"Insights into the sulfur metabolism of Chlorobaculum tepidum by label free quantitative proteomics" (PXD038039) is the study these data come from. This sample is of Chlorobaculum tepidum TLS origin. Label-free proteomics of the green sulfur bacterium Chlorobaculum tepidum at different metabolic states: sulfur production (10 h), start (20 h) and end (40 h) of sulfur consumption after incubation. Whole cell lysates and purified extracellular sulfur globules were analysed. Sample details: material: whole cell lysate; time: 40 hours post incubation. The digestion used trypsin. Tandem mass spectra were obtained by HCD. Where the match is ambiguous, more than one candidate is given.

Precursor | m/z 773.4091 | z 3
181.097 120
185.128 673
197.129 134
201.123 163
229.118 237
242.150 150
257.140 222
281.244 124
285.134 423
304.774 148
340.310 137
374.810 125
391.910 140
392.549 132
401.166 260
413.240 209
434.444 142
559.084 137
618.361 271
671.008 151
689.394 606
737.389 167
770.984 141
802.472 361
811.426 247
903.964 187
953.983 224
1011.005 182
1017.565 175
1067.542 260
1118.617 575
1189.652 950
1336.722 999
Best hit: AIIDVADFHFATSQLAQTTLR
Certainty: 99%
Mods: none; Elemental formula: C104H164N28O32; Intensity explained: 77%; Source protein: Protein QmcA (CT0796, Q8KE93); Order not fixed by the main ion series: A1-I2, A6-F8, S13-Q14, Q17-R21
Fragment matches: 618.361: y5; 689.394: y6; 802.472: y7; 1017.565: y9; 1118.617: y10; 1189.652: y11; 1336.722: y12; 737.389: y13(2+); 903.964: y16(2+); 1011.005: y18(2+); 1067.542: y19(2+); 185.128: b2; 413.240: b4; 201.123: internal ID-CO; 229.118: internal ID; 242.150: internal QL; 257.140: internal FH-CO; 285.134: internal FH; 401.166: internal DVAD